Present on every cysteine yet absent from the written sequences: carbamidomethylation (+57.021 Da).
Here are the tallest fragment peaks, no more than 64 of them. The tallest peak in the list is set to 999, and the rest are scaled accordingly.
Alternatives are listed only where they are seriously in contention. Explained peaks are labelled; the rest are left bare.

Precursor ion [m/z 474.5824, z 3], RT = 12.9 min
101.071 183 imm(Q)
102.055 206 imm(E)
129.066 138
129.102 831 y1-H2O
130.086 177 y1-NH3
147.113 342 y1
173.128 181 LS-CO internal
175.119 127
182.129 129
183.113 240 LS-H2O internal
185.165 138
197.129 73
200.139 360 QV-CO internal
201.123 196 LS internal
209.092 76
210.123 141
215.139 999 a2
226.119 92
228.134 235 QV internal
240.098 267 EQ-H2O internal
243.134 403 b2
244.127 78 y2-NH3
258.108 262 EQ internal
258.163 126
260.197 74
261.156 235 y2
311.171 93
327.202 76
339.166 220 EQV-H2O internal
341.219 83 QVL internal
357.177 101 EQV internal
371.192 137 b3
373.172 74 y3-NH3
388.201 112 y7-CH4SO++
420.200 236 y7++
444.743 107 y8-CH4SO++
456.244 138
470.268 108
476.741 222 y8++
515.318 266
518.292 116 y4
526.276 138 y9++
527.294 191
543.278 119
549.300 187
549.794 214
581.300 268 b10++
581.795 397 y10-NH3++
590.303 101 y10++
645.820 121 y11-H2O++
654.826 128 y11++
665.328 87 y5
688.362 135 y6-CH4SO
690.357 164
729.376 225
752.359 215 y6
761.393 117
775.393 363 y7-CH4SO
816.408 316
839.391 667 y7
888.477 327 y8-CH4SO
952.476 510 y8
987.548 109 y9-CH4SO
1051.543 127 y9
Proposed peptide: LEQVLSSM(ox)KENK
Conf.: 0.99
Mods: oxidation on M8; Calculated mass: 1420.7232 Da; Precursor error: +1.5 ppm; Cleavages seen: 10 of 11; Protein match: Isocitrate dehydrogenase [NAD] subunit beta, mitochondrial (IDH3B, O43837); Precursor neutral mass: 1420.725 Da

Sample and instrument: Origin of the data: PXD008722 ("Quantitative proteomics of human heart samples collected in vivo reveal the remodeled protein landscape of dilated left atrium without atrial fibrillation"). Source organism: Homo sapiens. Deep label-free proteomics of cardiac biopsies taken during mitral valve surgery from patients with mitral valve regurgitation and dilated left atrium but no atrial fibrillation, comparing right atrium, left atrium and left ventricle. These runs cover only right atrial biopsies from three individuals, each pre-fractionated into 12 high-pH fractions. Sample conditions: material: right atrium biopsy; clinical group: mitral valve regurgitation; fraction: 7. Peptides were produced with trypsin as the protease. MS instrument: Q Exactive | fragmentation: HCD.